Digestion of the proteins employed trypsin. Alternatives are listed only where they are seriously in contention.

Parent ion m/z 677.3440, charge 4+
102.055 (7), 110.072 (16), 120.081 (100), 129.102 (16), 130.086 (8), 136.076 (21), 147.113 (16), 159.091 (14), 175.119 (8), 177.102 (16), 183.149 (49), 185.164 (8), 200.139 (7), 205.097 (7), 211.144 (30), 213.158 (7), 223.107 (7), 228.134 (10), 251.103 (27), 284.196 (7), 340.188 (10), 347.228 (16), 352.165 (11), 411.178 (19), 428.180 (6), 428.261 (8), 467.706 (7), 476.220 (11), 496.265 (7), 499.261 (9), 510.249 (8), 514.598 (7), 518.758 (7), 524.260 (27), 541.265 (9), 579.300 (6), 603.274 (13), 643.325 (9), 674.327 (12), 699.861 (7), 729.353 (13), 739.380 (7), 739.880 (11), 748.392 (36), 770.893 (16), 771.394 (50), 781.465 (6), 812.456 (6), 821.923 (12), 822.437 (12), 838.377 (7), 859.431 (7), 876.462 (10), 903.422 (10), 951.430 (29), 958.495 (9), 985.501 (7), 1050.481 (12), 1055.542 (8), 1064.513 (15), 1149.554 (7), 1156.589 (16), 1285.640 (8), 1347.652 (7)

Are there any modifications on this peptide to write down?
No, none.

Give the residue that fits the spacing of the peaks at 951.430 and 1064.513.
Difference 113.083, in line with leucine or isoleucine (L/I) (residue mass 113.084).

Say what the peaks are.
y1 147.113 | y3 347.228 | y7 812.456 | y9 1055.542 | y10 1156.589 | y11 1285.640 | y11^2 643.325 | y12^2 699.861 | y13^2 748.392 | y13^3 499.261 | y14^2 821.923 | b3 411.178 | b4 524.260 | b8 951.430 | b8^2 476.220 | b9 1064.513 | y1-18 129.102 | y1-17 130.086 | y13-18^2 739.380 | y13-17^2 739.880 | b8-17^2 467.706 | a4 496.265 | internal IP-28 183.149 | internal NI-28 200.139 | internal IP 211.144 | internal NI 228.134 | internal PLE 340.188 | internal PSEN 428.180 | internal PSENI 541.265 | immonium E 102.055 | immonium H 110.072 | immonium F 120.081 | immonium W 159.091

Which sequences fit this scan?
1) WSHIPSENIFPLETNETNHISLK, probability 99%

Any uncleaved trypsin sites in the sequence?
None.